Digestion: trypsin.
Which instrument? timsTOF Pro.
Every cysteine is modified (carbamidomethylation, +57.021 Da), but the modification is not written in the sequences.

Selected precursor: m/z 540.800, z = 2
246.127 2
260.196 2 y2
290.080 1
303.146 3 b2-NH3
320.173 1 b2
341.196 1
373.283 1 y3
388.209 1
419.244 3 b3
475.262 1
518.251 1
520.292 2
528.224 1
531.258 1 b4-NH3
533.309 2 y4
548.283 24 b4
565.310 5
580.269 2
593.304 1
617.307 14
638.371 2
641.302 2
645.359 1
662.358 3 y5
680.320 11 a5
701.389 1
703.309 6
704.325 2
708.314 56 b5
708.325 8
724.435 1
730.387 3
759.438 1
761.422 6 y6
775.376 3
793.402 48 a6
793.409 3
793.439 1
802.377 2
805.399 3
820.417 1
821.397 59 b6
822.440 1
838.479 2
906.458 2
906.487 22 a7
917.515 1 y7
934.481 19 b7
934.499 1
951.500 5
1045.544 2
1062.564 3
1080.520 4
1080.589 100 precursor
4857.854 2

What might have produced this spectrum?
YRVECLIK [0.99]

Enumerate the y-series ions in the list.
y2, y3, y4, y5, y6 and y7.

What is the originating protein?
Exportin-1/Importin-beta-like domain-containing protein (EDS130_LOCUS16608, A0A814JEP5, Adineta ricciae), residues 439 to 446; number of other genes with the same peptide: 5.

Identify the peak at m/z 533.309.
The peak at m/z 533.309 is the ion y4, which here means the last 4 residues (CLIK), charge 1+.